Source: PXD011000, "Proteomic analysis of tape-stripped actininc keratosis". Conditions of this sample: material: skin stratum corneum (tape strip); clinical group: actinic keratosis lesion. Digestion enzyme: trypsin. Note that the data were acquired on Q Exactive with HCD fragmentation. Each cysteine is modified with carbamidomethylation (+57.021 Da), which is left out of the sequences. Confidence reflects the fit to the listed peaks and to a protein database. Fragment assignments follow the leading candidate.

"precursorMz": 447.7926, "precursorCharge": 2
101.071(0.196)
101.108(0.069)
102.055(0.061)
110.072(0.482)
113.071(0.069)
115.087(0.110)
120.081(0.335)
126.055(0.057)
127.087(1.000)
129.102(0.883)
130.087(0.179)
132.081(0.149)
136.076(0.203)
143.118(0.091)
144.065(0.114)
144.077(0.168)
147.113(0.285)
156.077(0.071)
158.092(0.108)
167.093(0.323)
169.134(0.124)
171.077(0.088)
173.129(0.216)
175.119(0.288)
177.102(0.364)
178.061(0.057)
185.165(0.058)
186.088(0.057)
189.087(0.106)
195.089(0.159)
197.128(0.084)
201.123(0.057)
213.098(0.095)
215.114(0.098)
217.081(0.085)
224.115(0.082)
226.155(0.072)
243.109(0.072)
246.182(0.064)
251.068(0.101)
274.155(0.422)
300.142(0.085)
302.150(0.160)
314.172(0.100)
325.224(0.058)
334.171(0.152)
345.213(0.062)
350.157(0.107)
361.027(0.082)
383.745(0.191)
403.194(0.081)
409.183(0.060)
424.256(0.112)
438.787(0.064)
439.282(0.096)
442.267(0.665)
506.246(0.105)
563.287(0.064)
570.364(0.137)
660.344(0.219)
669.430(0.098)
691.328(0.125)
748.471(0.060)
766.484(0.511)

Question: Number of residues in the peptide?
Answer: Length: 8 residues.

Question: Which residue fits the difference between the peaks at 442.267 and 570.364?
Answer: Subtraction gives 128.097, which matches the residue mass of lysine (K) (128.095).

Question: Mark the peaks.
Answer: 147.113 y1 +K, 345.213 y3 +PT, 442.267 y4 +P, 570.364 y5 +K, 669.430 y6 +V, 766.484 y7 +P, 383.745 y7++, 226.155 b2 +KP, 325.224 b3 +V, 748.471 b7, 129.102 y1-H2O, 130.087 y1-NH3, 424.256 y4-H2O, 101.108 a1, 438.787 p-H2O++, 439.282 p-NH3++

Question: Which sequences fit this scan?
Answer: KPVKPPTK [99%]

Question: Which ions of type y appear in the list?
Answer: y1, y3, y4, y5, y6 and y7.

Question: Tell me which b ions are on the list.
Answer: b2, b3 and b7.

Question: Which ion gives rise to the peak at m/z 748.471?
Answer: m/z 748.471 corresponds to b7, i.e. the first 7 residues (KPVKPPT), charge 1+.